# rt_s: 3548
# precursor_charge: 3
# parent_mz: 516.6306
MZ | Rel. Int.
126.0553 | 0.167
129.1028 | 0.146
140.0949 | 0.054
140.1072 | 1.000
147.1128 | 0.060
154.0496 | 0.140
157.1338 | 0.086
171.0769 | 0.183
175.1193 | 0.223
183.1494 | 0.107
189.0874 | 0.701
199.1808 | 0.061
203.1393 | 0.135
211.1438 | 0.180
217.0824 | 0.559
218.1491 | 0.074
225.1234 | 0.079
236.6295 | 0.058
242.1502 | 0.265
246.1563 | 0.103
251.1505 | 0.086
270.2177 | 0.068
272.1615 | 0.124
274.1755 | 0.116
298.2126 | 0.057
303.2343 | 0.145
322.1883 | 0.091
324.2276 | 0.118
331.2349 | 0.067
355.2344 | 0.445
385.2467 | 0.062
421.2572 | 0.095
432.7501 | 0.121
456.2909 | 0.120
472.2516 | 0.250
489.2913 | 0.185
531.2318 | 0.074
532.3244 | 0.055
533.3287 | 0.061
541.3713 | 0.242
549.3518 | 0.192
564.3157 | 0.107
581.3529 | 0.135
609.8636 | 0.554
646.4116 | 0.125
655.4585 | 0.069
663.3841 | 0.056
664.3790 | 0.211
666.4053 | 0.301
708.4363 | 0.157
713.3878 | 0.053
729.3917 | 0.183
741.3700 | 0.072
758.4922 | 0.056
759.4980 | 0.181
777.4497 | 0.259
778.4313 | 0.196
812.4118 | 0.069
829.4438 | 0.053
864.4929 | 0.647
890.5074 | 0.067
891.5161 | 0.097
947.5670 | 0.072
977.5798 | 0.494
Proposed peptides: {"SELGK(prop)LSLDKVFR": "probable"}
Mods: propionylation on K5 | Error: -1.2 ppm | Explained intensity: 51% | Backbone bonds with an ion: 11 of 12 | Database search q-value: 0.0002 | Taxon: Homo sapiens | Neutral mass: 1546.870 Da | Stretches of unproven order: S1-E2
Labelled peaks: {"175.1193": "y1+", "322.1883": "y2+", "421.2572": "y3+", "549.3518": "y4+", "664.3790": "y5+", "777.4497": "y6+", "864.4929": "y7+", "432.7501": "y7++", "977.5798": "y8+", "489.2913": "y8++", "581.3529": "y9++", "609.8636": "y10++", "666.4053": "y11++", "217.0824": "b2+", "564.3157": "b10++", "532.3244": "y4-NH3+", "189.0874": "a2+", "242.1502": "int. GK(prop)", "270.2177": "int. K(prop)L-CO", "298.2126": "int. K(prop)L", "355.2344": "int. LGK(prop)", "385.2467": "int. K(prop)LS"}

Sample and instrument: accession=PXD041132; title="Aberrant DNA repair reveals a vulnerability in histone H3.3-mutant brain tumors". Source organism: Homo sapiens. The sample: strain: U2OS; material: cells (histone gel bands from total extract). Proteins were subjected to digestion with trypsin. Data were collected with HCD fragmentation on Q Exactive HF.